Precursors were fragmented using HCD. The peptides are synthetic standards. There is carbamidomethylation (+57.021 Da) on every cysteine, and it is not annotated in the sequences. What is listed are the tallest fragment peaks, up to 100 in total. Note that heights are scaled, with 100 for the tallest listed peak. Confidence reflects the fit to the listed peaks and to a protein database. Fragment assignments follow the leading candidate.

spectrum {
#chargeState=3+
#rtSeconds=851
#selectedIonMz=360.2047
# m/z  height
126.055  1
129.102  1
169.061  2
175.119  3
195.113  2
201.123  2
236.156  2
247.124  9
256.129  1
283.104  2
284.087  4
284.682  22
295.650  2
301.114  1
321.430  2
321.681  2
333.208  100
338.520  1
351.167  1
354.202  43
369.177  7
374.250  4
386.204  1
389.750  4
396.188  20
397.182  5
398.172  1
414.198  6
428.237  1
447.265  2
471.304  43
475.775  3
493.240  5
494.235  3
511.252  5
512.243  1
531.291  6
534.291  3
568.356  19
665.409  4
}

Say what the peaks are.
y(1) +R: 175.119
y(3) +AK: 374.250
y(4) +P: 471.304
y(4)^2+: 236.156
y(5) +P: 568.356
y(5)^2+: 284.682
y(6) +P: 665.409
y(6)^2+: 333.208
y(7)^2+ +L: 389.750
y(8)^2+ +D: 447.265
y(9)^2+ +G: 475.775
b(3) +QGD: 301.114
b(4) +L: 414.198
b(5) +P: 511.252
b(2)-17: 169.061
b(3)-18: 283.104
b(3)-17: 284.087
b(4)-18: 396.188
b(5)-18: 493.240
a(4): 386.204
prec-18^3+: 354.202
internal-PP: 195.113

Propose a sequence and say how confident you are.
QGDLPPPAKR, probability 99%

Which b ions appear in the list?
b3, b4 and b5.

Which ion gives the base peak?
m/z 333.208: y(6)^2+, the last 6 residues (PPPAKR), charge 2+.

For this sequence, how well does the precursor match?
Calculated m/z: 360.2050; error: -0.8 ppm.